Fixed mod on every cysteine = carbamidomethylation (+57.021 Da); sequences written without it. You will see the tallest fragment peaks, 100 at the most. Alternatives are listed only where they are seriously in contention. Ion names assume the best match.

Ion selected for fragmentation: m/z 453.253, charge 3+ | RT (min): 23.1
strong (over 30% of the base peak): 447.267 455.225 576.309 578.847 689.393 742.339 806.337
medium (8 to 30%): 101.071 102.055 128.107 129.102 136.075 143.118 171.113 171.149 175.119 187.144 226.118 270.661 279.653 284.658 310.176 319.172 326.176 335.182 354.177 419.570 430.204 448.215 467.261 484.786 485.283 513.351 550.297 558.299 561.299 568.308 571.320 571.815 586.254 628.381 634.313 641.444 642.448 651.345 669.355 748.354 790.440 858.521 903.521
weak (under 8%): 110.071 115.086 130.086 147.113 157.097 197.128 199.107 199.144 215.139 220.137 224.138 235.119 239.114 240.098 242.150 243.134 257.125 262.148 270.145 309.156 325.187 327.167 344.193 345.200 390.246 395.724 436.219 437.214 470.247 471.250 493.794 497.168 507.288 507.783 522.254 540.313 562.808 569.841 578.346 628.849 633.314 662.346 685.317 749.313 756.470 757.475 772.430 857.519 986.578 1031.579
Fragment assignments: 147.113 (y1); 390.246 (y3); 447.267 (y4); 224.138 (y4^2); 576.309 (y5); 689.393 (y6); 345.200 (y6^2); 790.440 (y7); 395.724 (y7^2); 903.521 (y8); 1031.579 (y9); 628.849 (y11^2); 419.570 (y11^3); 199.107 (b2); 327.167 (b3); 455.225 (b4); 568.308 (b5); 669.355 (b6); 129.102 (y1-H2O); 130.086 (y1-NH3); 558.299 (y5-H2O); 279.653 (y5-H2O^2); 772.430 (y7-H2O); 507.288 (y9-H2O^2); 507.783 (y9-NH3^2); 571.320 (y10-H2O^2); 571.815 (y10-NH3^2); 309.156 (b3-H2O); 437.214 (b4-H2O); 550.297 (b5-H2O); 651.345 (b6-H2O); 171.113 (a2); 540.313 (a5); 187.144 (IT-CO internal); 197.128 (IT-H2O internal); 215.139 (IT internal); 226.118 (PQ internal); 242.150 (QI internal); 243.134 (LE internal); 257.125 (QQ internal); 354.177 (PQQ internal); 430.204 (EGSR internal); 467.261 (PQQI internal); 101.071 (immonium Q); 102.055 (immonium E)
Sequences that fit:
- TPQQITLEGSRK: confident, 99%
Modified residues: none; Chemical formula: C57H100N18O20; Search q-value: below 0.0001; Precursor neutral mass: 1356.737 Da
Further peaks fit a co-eluting peptide: VVGLQTDKPLKR/3 at m/z 451.94, with 175.119 (y1); 199.144 (b2); 513.351 (y4); 641.444 (y5); 756.470 (y6); 857.519 (y7)

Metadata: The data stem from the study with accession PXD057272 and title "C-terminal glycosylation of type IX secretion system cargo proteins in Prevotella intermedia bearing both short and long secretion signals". Species sampled: Prevotella intermedia ATCC 25611 = DSM 20706. Recorded for this sample: strain: ATCC 25611; medium: brain-heart infusion and tryptic soy broth with hemin, vitamin K and cysteine; time: 24 h growth. The peptides come from proteins digested with trypsin. Acquisition was done on Orbitrap Fusion Lumos.